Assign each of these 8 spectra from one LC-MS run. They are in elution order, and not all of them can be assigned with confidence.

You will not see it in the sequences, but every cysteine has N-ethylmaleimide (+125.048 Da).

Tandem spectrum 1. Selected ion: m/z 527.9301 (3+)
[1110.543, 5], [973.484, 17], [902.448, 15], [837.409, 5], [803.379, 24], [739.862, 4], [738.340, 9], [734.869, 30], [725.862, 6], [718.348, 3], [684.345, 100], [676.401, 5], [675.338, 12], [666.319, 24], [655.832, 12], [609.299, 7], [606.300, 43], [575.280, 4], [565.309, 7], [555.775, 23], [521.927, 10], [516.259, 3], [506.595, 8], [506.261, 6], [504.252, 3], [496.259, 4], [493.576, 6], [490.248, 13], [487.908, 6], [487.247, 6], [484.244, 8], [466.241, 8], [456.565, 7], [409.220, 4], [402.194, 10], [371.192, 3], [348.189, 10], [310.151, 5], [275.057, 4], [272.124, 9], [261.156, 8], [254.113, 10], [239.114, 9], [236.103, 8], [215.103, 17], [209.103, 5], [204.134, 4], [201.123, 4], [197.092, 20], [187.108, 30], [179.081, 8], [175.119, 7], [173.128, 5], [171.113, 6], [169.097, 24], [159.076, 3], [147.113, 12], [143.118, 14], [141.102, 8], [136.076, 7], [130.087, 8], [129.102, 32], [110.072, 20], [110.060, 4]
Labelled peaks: 110.07 imm. H; 129.10 y1-H2O; 130.09 y1-NH3; 143.12 int. AV-CO; 147.11 y1; 159.08 int. TG; 171.11 int. AV; 173.13 int. VT-CO; 187.11 a2; 197.09 b2-H2O; 201.12 int. VT; 204.13 y2; 209.10 int. HA; 215.10 b2; 239.11 int. TH; 254.11 b3-H2O; 261.16 y3; 272.12 b3; 310.15 int. THA; 348.19 y4; 371.19 b4; 402.19 y8(2+); 409.22 int. VTHA; 456.57 y14(3+); 487.25 b10(2+); 490.25 y15(3+); 521.93 p-H2O(3+); 555.78 y11(2+); 606.30 y12(2+); 609.30 b6; 655.83 y13(2+); 666.32 y7; 675.34 y14-H2O(2+); 684.35 y14(2+); 725.86 y15-H2O(2+); 734.87 y15(2+); 803.38 y8; 902.45 y9; 973.48 b10; 1110.54 y11
Matches:
  [Acetyl]-ATGVTHAVHGNFSGGK - highly likely
Formula: C68H104N22O22
Mass error: -0.7 ppm
From protein: Splicing factor 3B subunit 3 (Sf3b3, Q9W0M7)
Residues the ladder does not order: N11-F12

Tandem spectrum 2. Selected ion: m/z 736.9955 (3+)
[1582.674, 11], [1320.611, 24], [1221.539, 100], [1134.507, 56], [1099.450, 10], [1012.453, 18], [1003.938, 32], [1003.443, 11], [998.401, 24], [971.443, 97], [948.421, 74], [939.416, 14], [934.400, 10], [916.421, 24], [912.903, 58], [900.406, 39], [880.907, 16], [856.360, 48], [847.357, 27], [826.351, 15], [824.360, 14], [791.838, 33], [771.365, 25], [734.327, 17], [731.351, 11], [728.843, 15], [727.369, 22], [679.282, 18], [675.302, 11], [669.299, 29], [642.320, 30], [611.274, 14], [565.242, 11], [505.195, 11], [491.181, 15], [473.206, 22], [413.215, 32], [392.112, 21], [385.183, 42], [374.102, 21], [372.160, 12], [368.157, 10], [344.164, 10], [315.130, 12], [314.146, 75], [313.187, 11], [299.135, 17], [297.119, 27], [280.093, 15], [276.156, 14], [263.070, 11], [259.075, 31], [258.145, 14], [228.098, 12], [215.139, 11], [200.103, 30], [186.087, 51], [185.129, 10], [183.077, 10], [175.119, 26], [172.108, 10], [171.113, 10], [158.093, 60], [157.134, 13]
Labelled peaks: 157.13 int. AI-CO; 158.09 a2; 172.11 int. AQ-CO; 185.13 int. AI; 186.09 b2; 200.10 int. AQ; 258.15 y2-H2O; 263.07 int. DM[Oxidation]; 276.16 y2; 297.12 b3-NH3; 313.19 int. QAI; 314.15 b3; 368.16 b4-NH3; 374.10 int. EDM[Oxidation]-H2O; 385.18 b4; 392.11 int. EDM[Oxidation]; 413.22 y3; 491.18 int. EDM[Oxidation]V; 505.20 int. IEDM[Oxidation]; 611.27 y10(2+); 642.32 y5; 675.30 y17(3+); 734.33 y12(2+); 771.37 y6; 791.84 y13(2+); 824.36 y14-CH4SO(2+); 847.36 y14-H2O(2+); 856.36 y14(2+); 880.91 y15-CH4SO(2+); 900.41 y7; 912.90 y15(2+); 916.42 y16-CH4SO(2+); 939.42 y16-H2O(2+); 948.42 y16(2+); 971.44 y8; 1003.44 y17-H2O(2+); 1003.94 y17-NH3(2+); 1012.45 y17(2+); 1134.51 y9; 1221.54 y10; 1320.61 y11; 1582.67 y13
Matches:
  NAQAIEDM[Oxidation]VSYAQ[Deamidated]ETQHEK - almost certain
Formula: C91H141N25O37S
Mass error: +0.3 ppm
From protein: 26S proteasome non-ATPase regulatory subunit 1 (Rpn2, Q9V3P6)
Residues the ladder does not order: N1-A2, T15-Q16, E18-K19

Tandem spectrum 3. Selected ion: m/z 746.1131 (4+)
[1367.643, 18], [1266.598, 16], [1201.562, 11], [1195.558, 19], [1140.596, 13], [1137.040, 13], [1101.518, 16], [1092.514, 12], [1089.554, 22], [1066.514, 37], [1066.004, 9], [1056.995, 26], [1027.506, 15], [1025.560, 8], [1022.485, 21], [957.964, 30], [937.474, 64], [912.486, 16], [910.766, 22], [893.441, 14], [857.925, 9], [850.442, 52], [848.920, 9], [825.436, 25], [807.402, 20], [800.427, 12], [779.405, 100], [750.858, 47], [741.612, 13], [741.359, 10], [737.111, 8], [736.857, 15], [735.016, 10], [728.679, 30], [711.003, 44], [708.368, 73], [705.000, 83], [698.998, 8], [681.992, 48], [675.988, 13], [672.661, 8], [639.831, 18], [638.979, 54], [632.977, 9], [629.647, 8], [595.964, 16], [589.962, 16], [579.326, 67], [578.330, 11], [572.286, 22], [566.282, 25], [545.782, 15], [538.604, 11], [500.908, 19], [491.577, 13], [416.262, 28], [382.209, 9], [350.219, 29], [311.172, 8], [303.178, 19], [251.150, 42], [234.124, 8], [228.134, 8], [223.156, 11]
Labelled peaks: 223.16 a2; 251.15 b2; 303.18 y2; 350.22 b3; 416.26 y3; 500.91 b13(3+); 538.60 b14(3+); 545.78 b9(2+); 572.29 b15(3+); 579.33 y4; 595.96 b16(3+); 638.98 b17(3+); 681.99 b18(3+); 708.37 y5; 711.00 b19(3+); 741.36 p-H2O(4+); 741.61 p-NH3(4+); 750.86 b13(2+); 779.41 y6; 807.40 b14(2+); 825.44 b7; 848.92 b15-H2O(2+); 850.44 y7; 857.93 b15(2+); 893.44 b16(2+); 910.77 y24(3+); 937.47 y8; 957.96 b17(2+); 1022.49 b18(2+); 1057.00 b19-H2O(2+); 1066.00 b19(2+); 1066.51 y9; 1092.51 b20-H2O(2+); 1101.52 b20(2+); 1137.04 b21(2+); 1195.56 y10; 1201.56 b22(2+); 1266.60 y11; 1367.64 y12
Matches:
  LHVGRFDQHSGEHLTAEESAAEYLQR at M+1 - almost certain
Formula: C128H194N40O43
Residues the ladder does not order: L1-H2, G4-D7, Q8-H9, S10-H13, Q25-R26

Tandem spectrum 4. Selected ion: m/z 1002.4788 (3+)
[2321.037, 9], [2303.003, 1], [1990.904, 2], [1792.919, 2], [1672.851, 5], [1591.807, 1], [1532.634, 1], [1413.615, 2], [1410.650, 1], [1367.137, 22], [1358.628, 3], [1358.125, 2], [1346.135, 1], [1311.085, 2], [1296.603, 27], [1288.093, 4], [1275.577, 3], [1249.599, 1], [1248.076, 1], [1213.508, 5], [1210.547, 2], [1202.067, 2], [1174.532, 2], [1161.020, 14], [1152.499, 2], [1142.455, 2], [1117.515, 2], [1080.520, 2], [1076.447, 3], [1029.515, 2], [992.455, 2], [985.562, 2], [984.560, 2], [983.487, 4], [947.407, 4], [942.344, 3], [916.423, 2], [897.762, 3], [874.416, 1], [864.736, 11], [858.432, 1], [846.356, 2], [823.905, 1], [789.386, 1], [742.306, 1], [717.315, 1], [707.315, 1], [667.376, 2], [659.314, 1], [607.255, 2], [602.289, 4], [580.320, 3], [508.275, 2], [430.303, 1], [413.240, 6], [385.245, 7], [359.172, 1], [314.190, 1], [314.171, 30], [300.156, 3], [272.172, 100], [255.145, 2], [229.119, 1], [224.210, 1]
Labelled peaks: 229.12 int. EV; 255.15 y2-NH3; 272.17 y2; 300.16 int. AEV; 314.17 b3; 359.17 int. PFN; 385.25 a4; 413.24 b4; 602.29 y5; 607.26 y10(2+); 707.32 y12(2+); 717.32 y6; 846.36 y7; 858.43 b8; 897.76 y23(3+); 947.41 y8; 1029.52 b18(2+); 1076.45 y9; 1117.52 y19(2+); 1174.53 y20(2+); 1202.07 b21(2+); 1213.51 y10; 1248.08 y21(2+); 1288.09 y22-NH3(2+); 1296.60 y22(2+); 1346.14 y23(2+); 1358.13 b24-H2O(2+); 1358.63 b24-NH3(2+); 1367.14 b24(2+); 1410.65 y24(2+); 1413.62 y12; 1591.81 b14
Matches:
  IAEVPFNSTNKYQVSIHETEDTNDPR at M+1 - almost certain
Formula: C129H198N36O47
Residues the ladder does not order: I1-A2, T9-V14, S15-I16, T22-D24, P25-R26

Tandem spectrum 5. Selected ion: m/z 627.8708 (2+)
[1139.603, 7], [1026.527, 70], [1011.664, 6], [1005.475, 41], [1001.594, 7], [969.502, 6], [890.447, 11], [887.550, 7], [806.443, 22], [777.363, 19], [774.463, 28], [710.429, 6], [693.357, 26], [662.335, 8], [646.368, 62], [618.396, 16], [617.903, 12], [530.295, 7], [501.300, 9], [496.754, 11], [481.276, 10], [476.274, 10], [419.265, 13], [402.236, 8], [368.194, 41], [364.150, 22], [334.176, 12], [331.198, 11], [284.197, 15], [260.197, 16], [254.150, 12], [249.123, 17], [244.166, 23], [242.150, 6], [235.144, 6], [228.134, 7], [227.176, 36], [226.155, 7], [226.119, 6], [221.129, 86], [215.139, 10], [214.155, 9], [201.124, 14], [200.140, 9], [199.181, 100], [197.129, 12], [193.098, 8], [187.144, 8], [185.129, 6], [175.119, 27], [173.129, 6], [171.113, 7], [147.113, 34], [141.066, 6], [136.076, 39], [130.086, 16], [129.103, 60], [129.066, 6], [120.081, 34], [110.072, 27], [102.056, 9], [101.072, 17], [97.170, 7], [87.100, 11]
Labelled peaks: 101.07 imm. Q; 120.08 imm. F; 141.07 b2; 175.12 y1; 226.16 a3; 254.15 b3; 368.19 b4; 481.28 b5; 501.30 y8(2+); 646.37 y5; 774.46 y6; 887.55 y7; 1001.59 y8
Matches:
  [Delta:H(2)C(2)]-GGINIKPFQVR - more likely than not

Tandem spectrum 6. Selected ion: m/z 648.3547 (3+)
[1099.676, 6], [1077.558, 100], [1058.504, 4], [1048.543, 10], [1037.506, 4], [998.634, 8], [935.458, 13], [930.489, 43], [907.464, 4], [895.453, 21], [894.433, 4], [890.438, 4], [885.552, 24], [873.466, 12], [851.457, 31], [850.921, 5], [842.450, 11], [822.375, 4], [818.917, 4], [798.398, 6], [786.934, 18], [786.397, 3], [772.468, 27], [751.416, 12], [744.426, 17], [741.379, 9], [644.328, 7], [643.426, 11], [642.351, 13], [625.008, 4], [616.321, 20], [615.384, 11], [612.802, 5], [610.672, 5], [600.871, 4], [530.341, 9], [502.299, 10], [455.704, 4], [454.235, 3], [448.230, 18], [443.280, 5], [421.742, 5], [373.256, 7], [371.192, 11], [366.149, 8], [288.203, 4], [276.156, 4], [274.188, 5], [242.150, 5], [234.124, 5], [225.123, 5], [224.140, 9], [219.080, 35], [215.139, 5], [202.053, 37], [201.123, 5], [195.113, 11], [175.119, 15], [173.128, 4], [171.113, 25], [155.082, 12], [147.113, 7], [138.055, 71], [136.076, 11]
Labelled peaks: 175.12 y1; 224.14 b2-H2O; 225.12 b2-NH3; 242.15 b2; 288.20 y2; 371.19 b3; 443.28 y7(2+); 530.34 y4; 600.87 y10(2+); 610.67 y16(3+); 642.35 p-H2O(3+); 643.43 y5; 751.42 y13(2+); 772.47 y6; 786.93 y14(2+); 842.45 y15-H2O(2+); 851.46 y15(2+); 885.55 y7; 998.63 y8; 1058.50 b10; 1099.68 y9
Matches:
  [Acetyl]-AKEAGEDTTLIELNKLR - highly likely
Formula: C83H143N23O30
Mass error: +2.6 ppm
From protein: Endoplasmic reticulum transmembrane protein (Dmel\CG13887, Q9W0M4)
Residues the ladder does not order: G5-D7, N14-K15

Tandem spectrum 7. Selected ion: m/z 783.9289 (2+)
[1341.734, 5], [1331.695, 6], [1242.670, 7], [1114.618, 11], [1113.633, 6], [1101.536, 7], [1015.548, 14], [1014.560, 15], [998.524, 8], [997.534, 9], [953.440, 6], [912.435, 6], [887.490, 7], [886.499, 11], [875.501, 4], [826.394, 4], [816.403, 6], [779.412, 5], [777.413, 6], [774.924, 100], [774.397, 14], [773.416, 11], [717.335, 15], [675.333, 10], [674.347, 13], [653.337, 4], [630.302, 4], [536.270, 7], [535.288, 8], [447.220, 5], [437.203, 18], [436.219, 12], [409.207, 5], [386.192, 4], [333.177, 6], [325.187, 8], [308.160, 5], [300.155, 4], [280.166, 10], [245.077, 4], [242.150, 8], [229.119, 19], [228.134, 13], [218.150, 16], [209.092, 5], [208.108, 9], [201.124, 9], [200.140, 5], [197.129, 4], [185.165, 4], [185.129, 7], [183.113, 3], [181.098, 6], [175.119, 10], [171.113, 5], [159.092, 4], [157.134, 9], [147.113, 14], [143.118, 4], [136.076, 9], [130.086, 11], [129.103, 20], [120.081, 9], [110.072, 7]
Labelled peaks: 129.10 y1-H2O; 130.09 y1-NH3; 147.11 y1; 197.13 int. PV; 200.14 y2-H2O; 201.12 y2-NH3; 208.11 b2-H2O; 209.09 b2-NH3; 218.15 y2; 228.13 int. VQ; 229.12 int. VQ[Deamidated]; 242.15 int. QL; 308.16 b3-NH3; 325.19 b3; 333.18 y3; 436.22 b4-H2O; 437.20 b4-NH3; 447.22 y4; 535.29 b5-H2O; 536.27 b5-NH3; 674.35 y6; 773.42 y7; 774.92 p-H2O(2+); 777.41 b7-NH3; 875.50 b8-H2O; 886.50 y8; 997.53 y9-NH3; 1014.56 y9; 1113.63 y10; 1242.67 y11; 1331.70 b12-H2O; 1341.73 y12
Matches:
  QPVQ[Deamidated]VQLVNLNDAK - almost certain
Formula: C68H115N19O23
Mass error: +1.2 ppm
From protein: Methionine--tRNA ligase, cytoplasmic (MetRS, A1ZBE9)
Residues the ladder does not order: Q1-P2, N9-L10

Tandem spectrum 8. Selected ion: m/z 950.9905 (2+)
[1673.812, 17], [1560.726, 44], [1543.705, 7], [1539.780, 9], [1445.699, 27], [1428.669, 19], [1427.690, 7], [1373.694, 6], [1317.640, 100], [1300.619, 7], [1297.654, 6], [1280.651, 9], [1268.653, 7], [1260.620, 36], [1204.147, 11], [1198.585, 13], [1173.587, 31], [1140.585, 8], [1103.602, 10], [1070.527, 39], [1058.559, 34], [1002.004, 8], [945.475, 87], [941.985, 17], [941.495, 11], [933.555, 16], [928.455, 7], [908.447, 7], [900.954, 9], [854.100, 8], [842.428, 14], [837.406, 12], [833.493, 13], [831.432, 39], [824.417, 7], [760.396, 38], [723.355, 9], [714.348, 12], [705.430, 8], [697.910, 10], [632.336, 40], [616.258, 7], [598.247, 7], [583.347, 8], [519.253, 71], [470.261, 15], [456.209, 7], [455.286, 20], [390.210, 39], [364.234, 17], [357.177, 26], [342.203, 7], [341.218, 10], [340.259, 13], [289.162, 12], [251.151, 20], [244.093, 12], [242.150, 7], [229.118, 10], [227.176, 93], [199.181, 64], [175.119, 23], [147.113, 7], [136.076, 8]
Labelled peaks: 175.12 y1; 199.18 a2; 227.18 b2; 229.12 int. LD; 242.15 int. QI; 244.09 int. DQ; 289.16 y2; 340.26 b3; 342.20 int. LLD; 357.18 int. LDQ; 390.21 y3; 455.29 b4; 470.26 int. LLDQ; 519.25 y4; 583.35 b5; 632.34 y5; 714.35 y13-H2O(2+); 723.36 y13(2+); 760.40 y6; 824.42 b8-H2O; 831.43 y7; 837.41 y15(2+); 842.43 b8; 928.46 y8-NH3; 941.50 p-H2O(2+); 941.99 p-NH3(2+); 945.48 y8; 1058.56 y9; 1140.59 b11; 1173.59 y10; 1260.62 y11; 1268.65 b12; 1300.62 y12-NH3; 1317.64 y12; 1427.69 y13-H2O; 1428.67 y13-NH3; 1445.70 y13; 1543.71 y14-NH3; 1560.73 y14; 1673.81 y15
Matches:
  LLLDQGSDINAQIETNR at M+1 - almost certain
Formula: C79H134N24O30
Residues the ladder does not order: none

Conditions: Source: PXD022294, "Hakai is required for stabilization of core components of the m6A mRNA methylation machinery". Sample source (organism): Drosophila melanogaster. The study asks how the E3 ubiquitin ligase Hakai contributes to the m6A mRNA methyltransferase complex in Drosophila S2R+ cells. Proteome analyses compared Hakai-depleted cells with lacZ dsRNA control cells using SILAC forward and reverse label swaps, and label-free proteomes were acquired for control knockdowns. The protease here was trypsin. Fragmentation: HCD; instrument: Q Exactive Plus.